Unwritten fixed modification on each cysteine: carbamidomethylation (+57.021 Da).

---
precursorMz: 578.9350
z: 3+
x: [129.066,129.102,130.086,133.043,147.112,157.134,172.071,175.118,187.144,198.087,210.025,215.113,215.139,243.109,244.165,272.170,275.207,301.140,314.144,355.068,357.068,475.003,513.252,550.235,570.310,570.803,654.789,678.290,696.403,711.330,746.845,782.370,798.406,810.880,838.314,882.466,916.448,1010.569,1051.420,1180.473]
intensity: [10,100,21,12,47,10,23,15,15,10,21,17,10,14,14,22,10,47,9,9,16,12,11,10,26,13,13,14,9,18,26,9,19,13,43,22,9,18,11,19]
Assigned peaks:
| m/z | ion |
|---|---|
| 147.112 | y1 |
| 550.235 | y4 |
| 678.290 | y5 |
| 838.314 | y6 |
| 1051.420 | y8 |
| 1180.473 | y9 |
| 654.789 | y10^2 |
| 711.330 | y11^2 |
| 746.845 | y12^2 |
| 782.370 | y13^2 |
| 810.880 | y14^2 |
| 172.071 | b3 |
| 243.109 | b4 |
| 314.144 | b5 |
| 798.406 | b9 |
| 129.102 | y1-H2O |
| 130.086 | y1-NH3 |
| 215.113 | a4 |
| 129.066 | internal-GA |
| 133.043 | C(cam) immonium |
Best hit: GGGAALKENVCQNCEK
Estimated probability: 0.99
Formula: C68H115N23O26S2
Source protein: Histone-lysine N-methyltransferase, H3 lysine-36 specific (Nsd1, O88491)
Protein positions: 1434-1449
Organism: Mus musculus
Measured neutral mass: 1733.783 Da
Residues whose order the peaks leave open: N13-E15

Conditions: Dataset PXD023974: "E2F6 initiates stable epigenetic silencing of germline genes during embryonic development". Species of origin: Mus musculus. Experimental condition: strain: E14TG2a embryonic stem cells; material: nuclear extract; genotype: control (no tagged E2F6); treatment: anti-HA immunoprecipitation. Instrument used: Q Exactive Plus.